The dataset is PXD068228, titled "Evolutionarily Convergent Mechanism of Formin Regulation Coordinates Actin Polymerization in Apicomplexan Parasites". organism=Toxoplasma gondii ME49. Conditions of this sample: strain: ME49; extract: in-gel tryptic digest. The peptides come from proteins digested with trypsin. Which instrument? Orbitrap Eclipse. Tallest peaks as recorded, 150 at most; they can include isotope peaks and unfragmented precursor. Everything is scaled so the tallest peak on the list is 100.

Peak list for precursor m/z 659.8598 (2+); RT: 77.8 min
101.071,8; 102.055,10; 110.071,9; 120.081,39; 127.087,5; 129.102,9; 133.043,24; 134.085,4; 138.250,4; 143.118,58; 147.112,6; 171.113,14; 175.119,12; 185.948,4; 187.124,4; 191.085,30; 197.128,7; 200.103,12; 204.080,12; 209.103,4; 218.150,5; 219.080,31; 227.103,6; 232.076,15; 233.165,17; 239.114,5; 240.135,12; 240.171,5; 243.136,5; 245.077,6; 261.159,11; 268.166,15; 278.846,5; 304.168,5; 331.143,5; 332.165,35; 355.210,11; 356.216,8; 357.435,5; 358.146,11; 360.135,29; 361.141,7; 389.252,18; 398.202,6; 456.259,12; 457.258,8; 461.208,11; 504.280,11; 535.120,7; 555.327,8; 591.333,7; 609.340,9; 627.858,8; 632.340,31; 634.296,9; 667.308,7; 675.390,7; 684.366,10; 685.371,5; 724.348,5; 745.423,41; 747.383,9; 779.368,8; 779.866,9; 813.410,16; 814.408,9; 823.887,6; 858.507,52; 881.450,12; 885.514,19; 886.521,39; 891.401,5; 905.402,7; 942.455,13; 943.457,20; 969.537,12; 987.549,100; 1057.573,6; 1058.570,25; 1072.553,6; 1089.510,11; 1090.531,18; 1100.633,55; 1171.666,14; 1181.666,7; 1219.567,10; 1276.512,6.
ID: M[Oxidation]AIELLQDTLR, high, 90%
Monoisotopic mass: 1317.6962 Da
Share of listed intensity explained: 40%
Protein's organism: Toxoplasma gondii
Stretches of unproven order: T9-L10
Assignments: 987.549 = y8 | 1100.633 = y9 | 858.507 = y7 | 745.423 = y6 | 332.165 = b3 | 632.340 = y5 | 219.080 = b2 | 191.085 = a2 | 389.252 = y3 | 268.166 = b3-CH4SO | 1171.666 = y10 | 175.119 = y1 | 969.537 = y8-H2O | 504.280 = y4 | 461.208 = b4 | 102.055 = imm E | 627.858 = p-CH4SO 2+ | 101.071 = imm Q | 304.168 = a3
Likely interfering peptide: AVC[Carbamidomethyl]AQLDEFEEEVTHAK (3+, m/z 659.31): 147.112 = y1 | 171.113 = b2 | 218.150 = y2 | 331.143 = b3 | 355.210 = y3 | 456.259 = y4 | 555.327 = y5 | 684.366 = y6 | 813.410 = y7 | 942.455 = y8